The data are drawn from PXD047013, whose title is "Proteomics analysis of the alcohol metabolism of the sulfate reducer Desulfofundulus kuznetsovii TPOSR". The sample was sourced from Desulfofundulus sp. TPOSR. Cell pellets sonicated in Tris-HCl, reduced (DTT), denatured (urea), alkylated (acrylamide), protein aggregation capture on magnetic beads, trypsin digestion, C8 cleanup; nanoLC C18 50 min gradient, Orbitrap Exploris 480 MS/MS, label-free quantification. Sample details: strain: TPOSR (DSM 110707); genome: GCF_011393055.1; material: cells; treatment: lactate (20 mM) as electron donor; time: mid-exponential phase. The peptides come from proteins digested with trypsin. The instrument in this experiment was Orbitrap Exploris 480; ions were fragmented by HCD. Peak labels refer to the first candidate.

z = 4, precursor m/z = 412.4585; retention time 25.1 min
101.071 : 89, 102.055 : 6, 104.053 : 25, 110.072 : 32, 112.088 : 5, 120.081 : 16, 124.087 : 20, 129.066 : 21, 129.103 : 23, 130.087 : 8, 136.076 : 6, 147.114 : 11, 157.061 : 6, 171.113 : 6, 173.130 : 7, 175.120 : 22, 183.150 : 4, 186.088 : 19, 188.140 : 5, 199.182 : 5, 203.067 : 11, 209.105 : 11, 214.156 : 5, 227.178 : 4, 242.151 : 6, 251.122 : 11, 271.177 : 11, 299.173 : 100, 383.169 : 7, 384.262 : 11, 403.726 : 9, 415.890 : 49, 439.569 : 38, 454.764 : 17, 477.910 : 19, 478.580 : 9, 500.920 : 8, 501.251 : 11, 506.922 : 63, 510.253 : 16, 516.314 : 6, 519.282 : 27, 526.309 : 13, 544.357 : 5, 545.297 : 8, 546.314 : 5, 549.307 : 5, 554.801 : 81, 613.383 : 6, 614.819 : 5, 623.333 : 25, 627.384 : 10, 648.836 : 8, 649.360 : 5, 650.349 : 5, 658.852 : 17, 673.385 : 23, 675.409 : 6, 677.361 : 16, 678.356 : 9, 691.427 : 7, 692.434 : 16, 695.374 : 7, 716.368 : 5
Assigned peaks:
175.120 → y1 +R
454.764 → y7²⁺
519.282 → y8²⁺ +E
554.801 → y9²⁺ +A
623.333 → y10²⁺ +H
415.890 → y10³⁺
658.852 → y11²⁺ +A
439.569 → y11³⁺
716.368 → y12²⁺ +D
477.910 → y12³⁺
506.922 → y13³⁺ +S
129.066 → b2 +GA
613.383 → y5-NH3
614.819 → y10-NH3²⁺
101.071 → a2
203.067 → internal SD
209.105 → internal AH
102.055 → immonium E
104.053 → immonium M
110.072 → immonium H
112.088 → immonium R-NH3
120.081 → immonium F
ID: GASDAHAEFMSLVRR
P(correct): 99%
Other candidates: none
Modified residues: none
Elemental formula: C69H111N23O22S
Theoretical neutral mass: 1645.7995 Da
Precursor error: +3.3 ppm
Bonds covered: 8 of 14
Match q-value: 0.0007
Protein: M18 family aminopeptidase (SAMN02745219_00808, A0A1M6D3I5)
Location: 379-393
Observed mass: 1645.805 Da
Residues the ladder does not order: G1-A2, F9-R14